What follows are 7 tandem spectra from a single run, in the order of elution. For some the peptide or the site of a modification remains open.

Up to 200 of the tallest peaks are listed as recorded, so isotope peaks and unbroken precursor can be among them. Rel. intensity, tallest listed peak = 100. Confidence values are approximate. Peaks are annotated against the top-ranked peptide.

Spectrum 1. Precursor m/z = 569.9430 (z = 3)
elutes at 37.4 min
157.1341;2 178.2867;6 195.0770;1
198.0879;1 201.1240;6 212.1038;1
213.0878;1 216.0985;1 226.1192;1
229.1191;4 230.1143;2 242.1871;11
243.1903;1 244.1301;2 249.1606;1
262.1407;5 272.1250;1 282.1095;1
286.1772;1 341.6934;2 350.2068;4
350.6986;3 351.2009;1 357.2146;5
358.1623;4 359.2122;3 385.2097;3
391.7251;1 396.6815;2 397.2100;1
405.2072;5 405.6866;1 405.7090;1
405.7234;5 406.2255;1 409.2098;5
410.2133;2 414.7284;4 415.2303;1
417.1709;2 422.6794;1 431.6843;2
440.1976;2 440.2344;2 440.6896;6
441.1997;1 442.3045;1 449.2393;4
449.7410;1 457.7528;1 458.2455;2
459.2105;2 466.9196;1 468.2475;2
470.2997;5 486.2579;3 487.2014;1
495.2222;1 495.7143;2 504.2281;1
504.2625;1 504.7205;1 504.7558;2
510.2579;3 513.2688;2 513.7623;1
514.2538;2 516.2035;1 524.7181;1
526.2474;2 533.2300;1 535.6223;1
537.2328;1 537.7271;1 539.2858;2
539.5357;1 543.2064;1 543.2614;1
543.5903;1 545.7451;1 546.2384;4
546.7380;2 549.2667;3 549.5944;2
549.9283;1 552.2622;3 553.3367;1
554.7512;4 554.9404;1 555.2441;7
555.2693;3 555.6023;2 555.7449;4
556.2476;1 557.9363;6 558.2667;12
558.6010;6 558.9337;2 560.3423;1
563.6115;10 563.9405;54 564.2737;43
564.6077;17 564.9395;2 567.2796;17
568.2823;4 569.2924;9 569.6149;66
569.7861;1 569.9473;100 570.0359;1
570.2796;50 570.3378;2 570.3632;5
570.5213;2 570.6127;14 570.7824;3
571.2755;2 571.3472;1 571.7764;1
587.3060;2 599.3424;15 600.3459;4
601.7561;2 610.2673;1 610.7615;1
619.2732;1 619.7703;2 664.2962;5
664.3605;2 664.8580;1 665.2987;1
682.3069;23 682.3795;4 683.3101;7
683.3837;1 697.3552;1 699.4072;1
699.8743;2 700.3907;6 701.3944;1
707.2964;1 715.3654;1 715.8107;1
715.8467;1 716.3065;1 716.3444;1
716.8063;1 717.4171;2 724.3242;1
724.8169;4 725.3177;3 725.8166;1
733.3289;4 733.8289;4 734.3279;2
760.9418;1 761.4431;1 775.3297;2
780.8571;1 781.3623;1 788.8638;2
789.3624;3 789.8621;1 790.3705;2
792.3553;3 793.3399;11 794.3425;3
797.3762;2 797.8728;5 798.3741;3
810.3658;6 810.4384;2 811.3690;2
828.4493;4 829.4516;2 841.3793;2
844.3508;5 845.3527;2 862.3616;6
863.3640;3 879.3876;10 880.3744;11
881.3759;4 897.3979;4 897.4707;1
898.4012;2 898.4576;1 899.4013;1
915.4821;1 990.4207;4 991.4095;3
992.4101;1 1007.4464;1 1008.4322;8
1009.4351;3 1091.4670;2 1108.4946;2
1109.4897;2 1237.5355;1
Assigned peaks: 198.0879 int(QS-H2O), 201.1240 int(DL-CO), 212.1038 int(TQ-H2O), 216.0985 int(QS), 229.1191 int(DL), 230.1143 int(TQ), 242.1871 b2, 243.1903 b2 isotope, 244.1301 y2-H2O, 262.1407 y2, 341.6934 b6-H2O++, 350.6986 b6++, 351.2009 b6++ isotope, 357.2146 b3, 358.1623 int(DLE), 405.7234 b7-H2O++, 406.2255 b7-H2O++ isotope, 409.2098 y3, 410.2133 y3 isotope, 414.7284 b7++, 415.2303 b7++ isotope, 431.6843 y8-H2O++, 440.6896 y8++, 442.3045 a4, 449.2393 b8-H2O++, 449.7410 b8-H2O++ isotope, 458.2455 b8++, 459.2105 int(DLET), 470.2997 b4, 486.2579 int(KDLE), 495.7143 y9-H2O++, 504.7205 y9++, 504.7558 b9-H2O++, 510.2579 y4, 513.7623 b9++, 546.2384 y10-H2O++, 546.7380 y10-H2O++ isotope, 549.2667 y5-H2O, 555.2441 y10++, 555.7449 y10++ isotope, 556.2476 y10++ 2nd isotope, 563.9405 precursor-H2O+++, 564.2737 precursor-H2O+++ isotope, 564.6077 precursor-H2O+++ 2nd isotope, 564.9395 precursor-H2O+++ 3rd isotope, 567.2796 y5, 568.2823 y5 isotope, 569.9473 precursor+++, 570.2796 precursor+++ isotope, 571.3472 a5, 599.3424 b5, 600.3459 b5 isotope, 610.7615 y11-H2O++, 619.7703 y11++, 664.2962 y6-H2O, 665.2987 y6-H2O isotope, 682.3069 y6, 682.3795 b6-H2O, 683.3101 y6 isotope, 683.3837 b6-H2O isotope, 700.3907 b6, 701.3944 b6 isotope, 724.8169 y13-H2O++, 725.3177 y13-H2O++ isotope, 725.8166 y13-H2O++ 2nd isotope, 775.3297 y7-H2O, 788.8638 y14-H2O++, 789.3624 y14-NH3++, 789.8621 y14-NH3++ isotope, 790.3705 y14-NH3++ 2nd isotope, 793.3399 y7, 794.3425 y7 isotope, 797.8728 y14++, 798.3741 y14++ isotope, 810.4384 b7-H2O, 828.4493 b7, 829.4516 b7 isotope, 862.3616 y8-H2O, 863.3640 y8-H2O isotope, 880.3744 y8, 881.3759 y8 isotope, 897.4707 b8-H2O, 898.4576 b8-NH3, 915.4821 b8, 990.4207 y9-H2O, 991.4095 y9-NH3, 992.4101 y9-NH3 isotope, 1008.4322 y9, 1009.4351 y9 isotope, 1091.4670 y10-H2O
Best candidate: LKDLETQSQ(-nh3)DGTFDK
Assignment confidence: 70%

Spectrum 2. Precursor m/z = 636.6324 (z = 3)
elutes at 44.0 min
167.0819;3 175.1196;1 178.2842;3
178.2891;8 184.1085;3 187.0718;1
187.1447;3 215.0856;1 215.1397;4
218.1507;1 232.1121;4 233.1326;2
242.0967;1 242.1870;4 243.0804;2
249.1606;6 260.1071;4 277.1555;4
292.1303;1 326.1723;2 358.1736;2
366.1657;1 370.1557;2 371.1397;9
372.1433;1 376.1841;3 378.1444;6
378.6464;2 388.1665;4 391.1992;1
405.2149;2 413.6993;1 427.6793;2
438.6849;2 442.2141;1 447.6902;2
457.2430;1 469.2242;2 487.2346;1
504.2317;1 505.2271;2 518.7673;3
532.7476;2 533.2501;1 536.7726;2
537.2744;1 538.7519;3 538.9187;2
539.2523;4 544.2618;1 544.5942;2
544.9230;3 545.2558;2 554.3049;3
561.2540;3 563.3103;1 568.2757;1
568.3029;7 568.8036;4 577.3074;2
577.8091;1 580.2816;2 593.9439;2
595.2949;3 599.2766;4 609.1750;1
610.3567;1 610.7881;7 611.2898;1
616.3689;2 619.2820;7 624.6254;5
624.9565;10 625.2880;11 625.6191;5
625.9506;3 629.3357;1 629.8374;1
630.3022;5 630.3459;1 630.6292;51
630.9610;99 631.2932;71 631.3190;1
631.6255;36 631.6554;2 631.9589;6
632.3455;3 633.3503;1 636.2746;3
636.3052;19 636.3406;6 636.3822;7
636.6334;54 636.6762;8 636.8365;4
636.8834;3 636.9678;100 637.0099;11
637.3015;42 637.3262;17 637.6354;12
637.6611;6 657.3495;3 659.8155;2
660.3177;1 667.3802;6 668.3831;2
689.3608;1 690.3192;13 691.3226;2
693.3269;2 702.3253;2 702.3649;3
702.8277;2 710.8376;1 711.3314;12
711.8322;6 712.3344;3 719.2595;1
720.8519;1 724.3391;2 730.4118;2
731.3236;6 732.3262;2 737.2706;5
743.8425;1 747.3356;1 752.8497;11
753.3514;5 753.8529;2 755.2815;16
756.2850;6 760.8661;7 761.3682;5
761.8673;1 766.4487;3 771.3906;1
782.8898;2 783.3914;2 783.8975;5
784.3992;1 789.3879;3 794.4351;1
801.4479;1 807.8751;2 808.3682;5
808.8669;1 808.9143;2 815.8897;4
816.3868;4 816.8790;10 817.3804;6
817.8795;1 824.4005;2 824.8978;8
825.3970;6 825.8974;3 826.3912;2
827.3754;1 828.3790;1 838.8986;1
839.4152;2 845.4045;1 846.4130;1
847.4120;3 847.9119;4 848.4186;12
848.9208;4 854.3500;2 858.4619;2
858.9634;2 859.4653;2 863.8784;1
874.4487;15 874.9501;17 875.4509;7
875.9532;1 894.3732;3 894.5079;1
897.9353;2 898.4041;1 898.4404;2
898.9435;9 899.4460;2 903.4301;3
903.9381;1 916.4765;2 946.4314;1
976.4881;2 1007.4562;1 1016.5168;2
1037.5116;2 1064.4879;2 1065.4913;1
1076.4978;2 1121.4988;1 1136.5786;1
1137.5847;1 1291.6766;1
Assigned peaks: 232.1121 a2, 242.0967 b2-H2O, 243.0804 b2-NH3, 260.1071 b2, 326.1723 int(DPL), 358.1736 y3-H2O, 370.1557 b3-H2O, 371.1397 b3-NH3, 372.1433 b3-NH3 isotope, 376.1841 y3, 378.1444 y6++, 378.6464 y6++ isotope, 388.1665 b3, 413.6993 b8-H2O++, 427.6793 y7++, 469.2242 b4-H2O, 487.2346 b4, 505.2271 y4, 518.7673 b10-H2O++, 532.7476 y9++, 533.2501 y9++ isotope, 544.2618 b5, 568.3029 b11-H2O++, 568.8036 b11-H2O++ isotope, 577.3074 b11++, 577.8091 b11++ isotope, 593.9439 y16+++, 609.1750 int(PE(al)END), 630.6292 precursor-H2O+++, 630.9610 precursor-NH3+++, 631.2932 precursor-NH3+++ isotope, 631.6255 precursor-NH3+++ 2nd isotope, 631.9589 precursor-NH3+++ 3rd isotope, 636.6334 precursor+++, 693.3269 b13-H2O++, 711.3314 y13++, 711.8322 y13++ isotope, 712.3344 y13++ 2nd isotope, 737.2706 y6-H2O, 755.2815 y6, 756.2850 y6 isotope, 760.8661 y14++, 761.3682 y14++ isotope, 761.8673 y14++ 2nd isotope, 815.8897 y15-H2O++, 816.3868 y15-H2O++ isotope, 824.8978 y15++, 825.3970 y15++ isotope, 825.8974 y15++ 2nd isotope, 827.3754 b8-NH3, 828.3790 b8-NH3 isotope, 854.3500 y7, 1037.5116 b10-NH3, 1064.4879 y9, 1065.4913 y9 isotope, 1136.5786 b11-NH3, 1137.5847 b11-NH3 isotope
Best candidate: QMQVGGKDPLVPEENDK + an aluminium ion in place of three protons (+23.958 Da) (site open)
Assignment confidence: 90%

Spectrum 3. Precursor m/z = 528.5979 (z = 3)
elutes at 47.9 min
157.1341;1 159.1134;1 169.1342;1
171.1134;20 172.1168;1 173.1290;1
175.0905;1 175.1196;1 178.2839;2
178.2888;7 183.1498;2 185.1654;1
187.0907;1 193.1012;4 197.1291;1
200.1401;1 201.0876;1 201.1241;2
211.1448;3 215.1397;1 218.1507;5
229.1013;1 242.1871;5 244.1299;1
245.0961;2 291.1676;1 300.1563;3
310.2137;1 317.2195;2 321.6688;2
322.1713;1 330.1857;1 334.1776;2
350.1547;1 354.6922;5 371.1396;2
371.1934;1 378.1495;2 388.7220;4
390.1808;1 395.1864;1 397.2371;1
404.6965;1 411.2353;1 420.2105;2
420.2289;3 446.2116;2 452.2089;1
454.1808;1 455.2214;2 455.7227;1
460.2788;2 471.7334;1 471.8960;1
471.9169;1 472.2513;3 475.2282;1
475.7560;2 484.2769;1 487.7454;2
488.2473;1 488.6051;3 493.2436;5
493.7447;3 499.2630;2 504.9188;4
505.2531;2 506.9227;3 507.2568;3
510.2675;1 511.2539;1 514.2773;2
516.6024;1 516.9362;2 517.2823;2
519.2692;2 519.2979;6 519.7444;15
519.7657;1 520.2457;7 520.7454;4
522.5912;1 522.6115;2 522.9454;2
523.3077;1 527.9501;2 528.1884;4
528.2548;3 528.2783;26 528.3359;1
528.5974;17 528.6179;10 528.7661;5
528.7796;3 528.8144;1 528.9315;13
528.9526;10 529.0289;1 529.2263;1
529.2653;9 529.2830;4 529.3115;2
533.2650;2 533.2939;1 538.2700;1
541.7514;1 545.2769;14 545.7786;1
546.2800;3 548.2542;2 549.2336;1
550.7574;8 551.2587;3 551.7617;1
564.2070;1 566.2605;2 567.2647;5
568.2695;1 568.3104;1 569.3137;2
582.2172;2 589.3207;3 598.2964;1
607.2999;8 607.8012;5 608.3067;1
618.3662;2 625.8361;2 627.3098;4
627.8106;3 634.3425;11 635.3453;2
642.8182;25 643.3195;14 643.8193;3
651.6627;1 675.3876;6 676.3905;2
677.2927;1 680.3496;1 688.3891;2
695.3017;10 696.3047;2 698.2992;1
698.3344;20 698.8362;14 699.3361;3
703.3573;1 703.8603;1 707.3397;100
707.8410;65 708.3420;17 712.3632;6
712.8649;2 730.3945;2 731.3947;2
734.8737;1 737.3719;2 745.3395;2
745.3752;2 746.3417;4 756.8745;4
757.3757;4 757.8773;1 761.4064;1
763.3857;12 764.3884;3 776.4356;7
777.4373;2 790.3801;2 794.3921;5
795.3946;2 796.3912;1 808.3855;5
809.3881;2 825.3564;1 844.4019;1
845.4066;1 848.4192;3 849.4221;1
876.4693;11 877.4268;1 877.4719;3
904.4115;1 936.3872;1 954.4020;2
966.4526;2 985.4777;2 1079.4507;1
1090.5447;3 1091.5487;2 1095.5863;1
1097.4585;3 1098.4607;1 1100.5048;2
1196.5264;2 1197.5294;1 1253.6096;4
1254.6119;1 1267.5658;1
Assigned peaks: 159.1134 y3++, 171.1134 b2, 172.1168 b2 isotope, 200.1401 y2-H2O, 201.0876 int(EA), 201.1241 y2-NH3, 218.1507 y2, 300.1563 b3, 317.2195 y3, 371.1934 b4, 460.2788 y4, 471.8960 y12+++, 484.2769 b5, 493.2436 y8++, 493.7447 y8++ isotope, 504.9188 y13+++, 505.2531 y13+++ isotope, 522.5912 precursor-H2O+++, 528.5974 precursor+++, 541.7514 y9-H2O++, 550.7574 y9++, 551.2587 y9++ isotope, 551.7617 y9++ 2nd isotope, 589.3207 y5, 598.2964 y10-H2O++, 607.2999 y10++, 607.8012 y10++ isotope, 608.3067 y10++ 2nd isotope, 642.8182 y11++, 643.3195 y11++ isotope, 643.8193 y11++ 2nd isotope, 688.3891 y6, 698.3344 y12-H2O++, 698.8362 y12-H2O++ isotope, 699.3361 y12-H2O++ 2nd isotope, 707.3397 y12++, 707.8410 y12++ isotope, 708.3420 y12++ 2nd isotope, 756.8745 y13++, 757.3757 y13++ isotope, 757.8773 y13++ 2nd isotope, 848.4192 y7, 849.4221 y7 isotope, 985.4777 y8, 1100.5048 y9, 1267.5658 b11
Best candidate: AVEALDHC(cam)VEE(me)VAK
Assignment confidence: 85%
Alternative assignments: AVEALDHC(cam)VE(me)EVAK 5%
Positional isomers that this scan does not fully resolve.
Precursor mass error: +3.6 ppm | Matched intensity: 46% | Order not fixed by the main ion series: A13-K14

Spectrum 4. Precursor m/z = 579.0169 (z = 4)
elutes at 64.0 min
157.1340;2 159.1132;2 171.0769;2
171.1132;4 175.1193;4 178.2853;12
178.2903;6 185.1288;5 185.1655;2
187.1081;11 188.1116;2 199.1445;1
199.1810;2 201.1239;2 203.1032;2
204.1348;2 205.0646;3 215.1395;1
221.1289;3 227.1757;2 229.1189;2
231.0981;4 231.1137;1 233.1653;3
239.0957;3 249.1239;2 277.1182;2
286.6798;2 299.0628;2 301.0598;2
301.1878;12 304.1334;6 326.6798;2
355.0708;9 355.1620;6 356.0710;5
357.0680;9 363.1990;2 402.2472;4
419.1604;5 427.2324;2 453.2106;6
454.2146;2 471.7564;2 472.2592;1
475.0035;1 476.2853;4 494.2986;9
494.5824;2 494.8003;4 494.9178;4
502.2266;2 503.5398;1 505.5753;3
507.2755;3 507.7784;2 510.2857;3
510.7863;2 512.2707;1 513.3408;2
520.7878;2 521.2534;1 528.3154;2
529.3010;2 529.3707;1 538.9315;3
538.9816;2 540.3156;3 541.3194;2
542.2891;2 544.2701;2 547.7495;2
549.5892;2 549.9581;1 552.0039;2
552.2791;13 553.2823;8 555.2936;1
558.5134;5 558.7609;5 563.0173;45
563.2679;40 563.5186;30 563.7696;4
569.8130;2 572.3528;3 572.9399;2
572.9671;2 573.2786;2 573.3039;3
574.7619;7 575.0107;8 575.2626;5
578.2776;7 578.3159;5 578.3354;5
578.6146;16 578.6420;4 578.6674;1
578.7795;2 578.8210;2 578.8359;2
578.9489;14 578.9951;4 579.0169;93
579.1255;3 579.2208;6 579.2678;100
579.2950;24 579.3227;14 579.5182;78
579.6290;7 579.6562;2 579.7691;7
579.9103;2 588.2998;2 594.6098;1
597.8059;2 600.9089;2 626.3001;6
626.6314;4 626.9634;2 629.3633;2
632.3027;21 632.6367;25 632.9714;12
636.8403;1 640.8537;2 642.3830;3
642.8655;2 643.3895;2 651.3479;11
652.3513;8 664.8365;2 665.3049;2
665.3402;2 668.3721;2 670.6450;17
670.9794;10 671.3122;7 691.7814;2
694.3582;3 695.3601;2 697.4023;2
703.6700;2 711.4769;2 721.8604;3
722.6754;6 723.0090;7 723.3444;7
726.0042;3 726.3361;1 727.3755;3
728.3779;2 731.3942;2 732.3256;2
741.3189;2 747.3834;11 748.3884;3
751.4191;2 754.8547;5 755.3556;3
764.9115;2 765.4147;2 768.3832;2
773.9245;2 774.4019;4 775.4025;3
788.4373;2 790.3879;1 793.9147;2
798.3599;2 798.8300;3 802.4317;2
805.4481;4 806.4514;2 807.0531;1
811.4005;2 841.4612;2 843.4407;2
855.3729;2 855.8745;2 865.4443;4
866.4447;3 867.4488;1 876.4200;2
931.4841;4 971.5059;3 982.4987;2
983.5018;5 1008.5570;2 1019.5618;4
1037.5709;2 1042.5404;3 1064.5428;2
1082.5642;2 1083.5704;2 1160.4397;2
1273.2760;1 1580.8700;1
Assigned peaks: 187.1081 y2-NH3, 188.1116 y2-NH3 isotope, 204.1348 y2, 205.0646 b2, 301.1878 y3, 304.1334 b3, 355.1620 b4-CH4SO, 419.1604 b4, 471.7564 y8++, 472.2592 y8++ isotope, 503.5398 b12+++, 507.2755 y9++, 507.7784 y9++ isotope, 513.3408 y5, 563.0173 precursor-CH4SO++++, 563.2679 precursor-CH4SO++++ isotope, 563.5186 precursor-CH4SO++++ 2nd isotope, 563.7696 precursor-CH4SO++++ 3rd isotope, 574.7619 precursor-NH3++++, 575.0107 precursor-NH3++++ isotope, 575.2626 precursor-NH3++++ 2nd isotope, 579.0169 precursor++++, 579.2678 precursor++++ isotope, 579.5182 precursor++++ 2nd isotope, 579.7691 precursor++++ 3rd isotope, 600.9089 b14+++, 632.3027 y15+++, 632.6367 y15+++ isotope, 632.9714 y15+++ 2nd isotope, 642.3830 y6, 643.3895 y6 isotope, 664.8365 y11++, 665.3402 y11++ isotope, 670.6450 y16+++, 670.9794 y16+++ isotope, 671.3122 y16+++ 2nd isotope, 703.6700 y17+++, 721.8604 y12++, 722.6754 y18+++, 723.0090 y18+++ isotope, 723.3444 y18+++ 2nd isotope, 790.3879 y13++, 805.4481 y7, 806.4514 y7 isotope
Best candidate: M(ox)GVDPW(diox)HNWEAHYEVLPGK
Assignment confidence: 85%
Precursor mass error: +2.8 ppm | Matched intensity: 54% | Order not fixed by the main ion series: P5-W6, W9-E10, V15-L16, G18-K19

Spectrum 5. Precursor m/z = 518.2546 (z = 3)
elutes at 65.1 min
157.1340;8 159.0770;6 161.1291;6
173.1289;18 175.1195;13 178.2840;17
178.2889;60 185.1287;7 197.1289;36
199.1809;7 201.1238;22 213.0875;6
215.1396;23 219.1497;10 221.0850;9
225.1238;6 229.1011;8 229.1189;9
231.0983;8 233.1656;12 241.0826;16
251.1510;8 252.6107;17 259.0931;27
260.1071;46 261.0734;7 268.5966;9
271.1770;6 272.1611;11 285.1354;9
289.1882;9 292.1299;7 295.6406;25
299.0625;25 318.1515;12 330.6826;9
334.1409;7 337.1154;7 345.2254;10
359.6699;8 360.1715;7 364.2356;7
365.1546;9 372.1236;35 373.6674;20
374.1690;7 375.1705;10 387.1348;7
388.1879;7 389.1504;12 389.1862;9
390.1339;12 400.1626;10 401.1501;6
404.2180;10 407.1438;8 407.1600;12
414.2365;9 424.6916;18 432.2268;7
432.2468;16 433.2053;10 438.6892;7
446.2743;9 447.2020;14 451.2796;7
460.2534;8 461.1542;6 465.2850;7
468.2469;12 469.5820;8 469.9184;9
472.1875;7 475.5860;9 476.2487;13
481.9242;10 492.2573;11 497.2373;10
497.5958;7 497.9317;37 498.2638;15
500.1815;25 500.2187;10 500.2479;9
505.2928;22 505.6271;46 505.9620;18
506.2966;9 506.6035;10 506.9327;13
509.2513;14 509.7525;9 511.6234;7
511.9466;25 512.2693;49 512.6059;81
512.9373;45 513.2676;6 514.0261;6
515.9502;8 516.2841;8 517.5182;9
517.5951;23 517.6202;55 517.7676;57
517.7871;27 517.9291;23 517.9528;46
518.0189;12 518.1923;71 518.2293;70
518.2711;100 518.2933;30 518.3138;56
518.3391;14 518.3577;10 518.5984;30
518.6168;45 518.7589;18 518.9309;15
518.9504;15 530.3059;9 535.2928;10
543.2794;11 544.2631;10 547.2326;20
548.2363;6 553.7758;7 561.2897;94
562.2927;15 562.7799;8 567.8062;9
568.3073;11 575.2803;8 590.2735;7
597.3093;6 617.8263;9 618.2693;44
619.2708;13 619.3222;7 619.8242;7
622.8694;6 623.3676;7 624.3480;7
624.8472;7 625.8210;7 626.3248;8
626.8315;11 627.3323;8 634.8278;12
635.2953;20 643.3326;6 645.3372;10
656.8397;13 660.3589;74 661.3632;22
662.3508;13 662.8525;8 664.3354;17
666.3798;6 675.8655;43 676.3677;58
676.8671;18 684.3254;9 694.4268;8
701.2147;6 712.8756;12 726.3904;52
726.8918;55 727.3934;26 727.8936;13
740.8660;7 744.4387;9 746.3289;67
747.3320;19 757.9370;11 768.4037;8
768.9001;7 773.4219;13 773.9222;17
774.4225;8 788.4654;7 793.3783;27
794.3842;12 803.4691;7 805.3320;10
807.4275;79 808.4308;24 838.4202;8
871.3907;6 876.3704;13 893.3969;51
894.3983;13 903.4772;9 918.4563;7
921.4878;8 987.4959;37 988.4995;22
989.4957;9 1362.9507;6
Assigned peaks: 161.1291 y1, 271.1770 y2-H2O, 272.1611 y2-NH3, 285.1354 b2, 289.1882 y2, 330.6826 y5++, 334.1409 int(DFA), 365.1546 b6-NH3++, 373.6674 b6++, 374.1690 b6++ isotope, 400.1626 b3, 404.2180 y6++, 414.2365 y3-H2O, 432.2468 y3, 438.6892 b7-NH3++, 447.2020 b7++, 468.2469 y7++, 543.2794 y4-H2O, 544.2631 y4-NH3, 547.2326 b4, 548.2363 b4 isotope, 561.2897 y4, 562.2927 y4 isotope, 590.2735 a5, 618.2693 b5, 619.2708 b5 isotope, 643.3326 y5-NH3, 660.3589 y5, 661.3632 y5 isotope, 746.3289 b6, 747.3320 b6 isotope, 807.4275 y6, 808.4308 y6 isotope, 876.3704 b7-NH3, 893.3969 b7, 894.3983 b7 isotope, 918.4563 y7-NH3
Best candidate: FHDFAQFVEE(me)QK(me)
Assignment confidence: 35%

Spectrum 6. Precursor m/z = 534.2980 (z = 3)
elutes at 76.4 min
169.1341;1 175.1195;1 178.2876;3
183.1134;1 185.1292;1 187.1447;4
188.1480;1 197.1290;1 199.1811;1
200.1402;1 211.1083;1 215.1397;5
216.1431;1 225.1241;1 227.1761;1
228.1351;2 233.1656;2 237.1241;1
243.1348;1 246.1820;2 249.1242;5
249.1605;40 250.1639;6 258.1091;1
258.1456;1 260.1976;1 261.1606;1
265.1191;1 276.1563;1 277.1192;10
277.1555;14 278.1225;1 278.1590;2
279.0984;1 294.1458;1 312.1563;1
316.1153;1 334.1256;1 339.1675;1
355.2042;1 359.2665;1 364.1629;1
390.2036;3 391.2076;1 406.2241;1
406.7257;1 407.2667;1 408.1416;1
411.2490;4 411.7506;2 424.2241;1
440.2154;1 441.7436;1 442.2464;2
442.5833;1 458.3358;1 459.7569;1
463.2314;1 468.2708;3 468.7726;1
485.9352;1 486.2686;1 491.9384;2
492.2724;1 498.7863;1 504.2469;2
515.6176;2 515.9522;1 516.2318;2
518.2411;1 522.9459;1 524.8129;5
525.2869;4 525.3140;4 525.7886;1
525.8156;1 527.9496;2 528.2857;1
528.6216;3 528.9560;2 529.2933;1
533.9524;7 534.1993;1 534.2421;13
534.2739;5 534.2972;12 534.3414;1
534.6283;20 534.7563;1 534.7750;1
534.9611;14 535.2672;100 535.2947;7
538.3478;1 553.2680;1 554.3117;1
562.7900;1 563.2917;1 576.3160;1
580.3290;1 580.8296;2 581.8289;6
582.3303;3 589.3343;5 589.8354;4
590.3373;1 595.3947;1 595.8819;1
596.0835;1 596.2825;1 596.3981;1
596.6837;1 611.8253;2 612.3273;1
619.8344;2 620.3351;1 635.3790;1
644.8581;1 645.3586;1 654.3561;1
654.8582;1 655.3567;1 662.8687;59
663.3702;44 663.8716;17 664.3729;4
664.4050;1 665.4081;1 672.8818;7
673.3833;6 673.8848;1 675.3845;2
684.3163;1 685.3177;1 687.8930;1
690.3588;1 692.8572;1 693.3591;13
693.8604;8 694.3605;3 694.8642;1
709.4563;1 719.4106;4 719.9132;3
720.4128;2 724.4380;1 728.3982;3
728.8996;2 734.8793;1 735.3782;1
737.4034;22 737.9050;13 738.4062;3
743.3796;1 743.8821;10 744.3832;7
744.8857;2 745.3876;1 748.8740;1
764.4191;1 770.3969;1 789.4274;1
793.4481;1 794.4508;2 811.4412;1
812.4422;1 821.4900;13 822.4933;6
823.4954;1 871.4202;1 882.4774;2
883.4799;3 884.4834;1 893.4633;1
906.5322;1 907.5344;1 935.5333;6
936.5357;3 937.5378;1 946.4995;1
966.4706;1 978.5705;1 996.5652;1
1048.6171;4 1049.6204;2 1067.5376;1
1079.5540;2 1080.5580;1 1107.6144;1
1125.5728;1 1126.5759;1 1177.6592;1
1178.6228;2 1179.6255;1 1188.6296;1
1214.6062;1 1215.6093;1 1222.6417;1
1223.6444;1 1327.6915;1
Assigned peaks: none made
Best candidate: no reliable match

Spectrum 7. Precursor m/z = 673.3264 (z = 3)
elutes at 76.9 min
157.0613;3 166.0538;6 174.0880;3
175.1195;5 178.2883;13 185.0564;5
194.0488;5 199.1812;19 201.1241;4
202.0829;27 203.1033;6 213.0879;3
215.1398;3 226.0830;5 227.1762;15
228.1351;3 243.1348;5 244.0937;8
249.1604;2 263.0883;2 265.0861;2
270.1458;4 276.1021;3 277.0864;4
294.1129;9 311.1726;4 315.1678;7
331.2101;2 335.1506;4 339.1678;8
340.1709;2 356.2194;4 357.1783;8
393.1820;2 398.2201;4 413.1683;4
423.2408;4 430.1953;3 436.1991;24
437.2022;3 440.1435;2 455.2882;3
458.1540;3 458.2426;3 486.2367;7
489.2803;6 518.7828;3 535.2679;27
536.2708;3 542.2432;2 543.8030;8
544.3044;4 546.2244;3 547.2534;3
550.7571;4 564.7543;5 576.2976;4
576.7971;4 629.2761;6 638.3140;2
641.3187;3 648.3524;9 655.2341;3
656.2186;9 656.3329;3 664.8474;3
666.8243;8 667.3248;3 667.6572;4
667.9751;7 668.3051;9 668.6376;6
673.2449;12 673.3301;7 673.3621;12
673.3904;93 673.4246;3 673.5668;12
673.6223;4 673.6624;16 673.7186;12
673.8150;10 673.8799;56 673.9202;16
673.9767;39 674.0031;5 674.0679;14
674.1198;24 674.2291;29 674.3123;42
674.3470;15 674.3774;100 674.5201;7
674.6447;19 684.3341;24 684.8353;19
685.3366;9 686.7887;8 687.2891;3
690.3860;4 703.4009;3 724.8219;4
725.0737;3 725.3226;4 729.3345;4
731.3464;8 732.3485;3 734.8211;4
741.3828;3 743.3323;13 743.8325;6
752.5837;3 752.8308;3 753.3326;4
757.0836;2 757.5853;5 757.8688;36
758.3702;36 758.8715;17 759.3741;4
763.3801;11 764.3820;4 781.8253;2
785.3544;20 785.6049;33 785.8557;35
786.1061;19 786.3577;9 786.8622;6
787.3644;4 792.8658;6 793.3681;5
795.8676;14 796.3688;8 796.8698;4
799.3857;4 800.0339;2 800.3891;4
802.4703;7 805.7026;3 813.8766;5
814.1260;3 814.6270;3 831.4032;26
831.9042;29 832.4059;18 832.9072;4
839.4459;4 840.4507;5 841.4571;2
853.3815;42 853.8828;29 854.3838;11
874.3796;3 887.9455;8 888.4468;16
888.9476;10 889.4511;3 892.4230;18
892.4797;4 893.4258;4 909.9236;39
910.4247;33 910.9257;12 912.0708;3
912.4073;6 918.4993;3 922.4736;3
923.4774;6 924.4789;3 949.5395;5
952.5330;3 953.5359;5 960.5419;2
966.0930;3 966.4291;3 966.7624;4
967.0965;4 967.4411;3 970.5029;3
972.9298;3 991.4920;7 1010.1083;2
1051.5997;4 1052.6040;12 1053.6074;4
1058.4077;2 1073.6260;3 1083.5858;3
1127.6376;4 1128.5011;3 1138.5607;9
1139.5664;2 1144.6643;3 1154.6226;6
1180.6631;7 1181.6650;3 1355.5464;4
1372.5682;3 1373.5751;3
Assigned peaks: 175.1195 y1, 226.0830 b2-H2O, 244.0937 b2, 331.2101 y3, 339.1678 b3-H2O, 340.1709 b3-H2O isotope, 357.1783 b3, 486.2367 b4-H2O, 489.2803 y5, 518.7828 y9++, 576.2976 y10++, 576.7971 y10++ isotope, 673.3301 precursor+++, 684.3341 y12++, 684.8353 y12++ isotope, 685.3366 y12++ 2nd isotope, 757.8688 y13++, 758.3702 y13++ isotope, 758.8715 y13++ 2nd isotope, 759.3741 y13++ 3rd isotope, 831.4032 y14++, 831.9042 y14++ isotope, 832.4059 y14++ 2nd isotope, 832.9072 y14++ 3rd isotope, 887.9455 y15++, 888.4468 y15++ isotope, 888.9476 y15++ 2nd isotope, 889.4511 y15++ 3rd isotope
Best candidate: ENLFFSEDRYDLSAVGR
Assignment confidence: 99%
Precursor mass error: +1.6 ppm | Matched intensity: 18% | Order not fixed by the main ion series: E1-N2, S6-E7, R9-L12, S13-A14, V15-G16

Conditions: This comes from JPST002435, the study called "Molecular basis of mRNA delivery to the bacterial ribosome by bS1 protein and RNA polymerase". The origin of the sample is Escherichia coli. Conditions of this sample: fraction: peptide SEC fraction 10. The protease used was trypsin. The instrument was Orbitrap Fusion Lumos, and the fragmentation method was HCD.